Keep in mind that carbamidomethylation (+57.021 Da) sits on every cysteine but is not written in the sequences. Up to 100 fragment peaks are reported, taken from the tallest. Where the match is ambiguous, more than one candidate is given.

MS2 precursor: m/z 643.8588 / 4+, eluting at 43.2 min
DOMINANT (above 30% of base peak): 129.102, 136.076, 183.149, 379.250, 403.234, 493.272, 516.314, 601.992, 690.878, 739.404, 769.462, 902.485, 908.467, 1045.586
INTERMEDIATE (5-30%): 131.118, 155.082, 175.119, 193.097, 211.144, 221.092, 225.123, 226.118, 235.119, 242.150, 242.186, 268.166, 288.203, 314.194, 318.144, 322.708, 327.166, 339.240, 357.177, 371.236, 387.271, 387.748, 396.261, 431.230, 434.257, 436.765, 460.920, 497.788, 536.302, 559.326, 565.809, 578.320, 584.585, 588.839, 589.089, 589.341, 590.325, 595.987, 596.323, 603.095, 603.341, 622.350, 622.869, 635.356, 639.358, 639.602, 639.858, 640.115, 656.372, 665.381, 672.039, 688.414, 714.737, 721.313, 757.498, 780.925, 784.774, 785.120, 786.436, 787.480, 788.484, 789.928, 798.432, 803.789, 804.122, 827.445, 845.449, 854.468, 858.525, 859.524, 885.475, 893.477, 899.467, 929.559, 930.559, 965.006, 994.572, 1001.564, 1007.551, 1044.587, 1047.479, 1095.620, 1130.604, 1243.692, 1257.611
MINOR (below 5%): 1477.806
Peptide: YGPLKPLPQTPHLEEDLKEVLR, 99%
Formula: C118H190N30O34; Error: +0.0 ppm; Backbone bonds with an ion: 20 of 21; Neutral mass: 2571.406 Da
Assignments:
175.119 y1
288.203 y2
387.271 y3
516.314 y4
322.708 y5^2
757.498 y6
379.250 y6^2
436.765 y7^2
1001.564 y8
1130.604 y9
565.809 y9^2
1243.692 y10
622.350 y10^2
690.878 y11^2
460.920 y11^3
1477.806 y12
739.404 y12^2
493.272 y12^3
789.928 y13^2
902.485 y15^2
601.992 y15^3
1007.551 y17^2
672.039 y17^3
714.737 y18^3
784.774 y20^3
588.839 y20^4
803.789 y21^3
603.095 y21^4
221.092 b2
318.144 b3
431.230 b4
559.326 b5
656.372 b6
769.462 b7
994.572 b9
497.788 b9^2
1095.620 b10
786.436 b14^2
908.467 b16^2
965.006 b17^2
314.194 y5-NH3^2
780.925 y13-H2O^2
845.449 y14-NH3^2
893.477 y15-H2O^2
899.467 b16-H2O^2
193.097 a2
403.234 a4
639.358 prec-H2O^4
639.602 prec-NH3^4
155.082 internal-GP
183.149 internal-PL-CO
211.144 internal-PL
226.118 internal-PQ
235.119 internal-PH
242.186 internal-LK
268.166 internal-GPL
327.166 internal-PQT
339.240 internal-PLK
396.261 internal-GPLK
721.313 internal-PHLEED
136.076 immonium Y
589.089 y20^4+i
589.341 y20^4+2i
603.341 y21^4+i
639.858 prec-NH3^4+i
640.115 prec-NH3^4+2i
804.122 y21^3+i

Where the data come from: Fragmentation by HCD. The sample consists of synthetic peptides.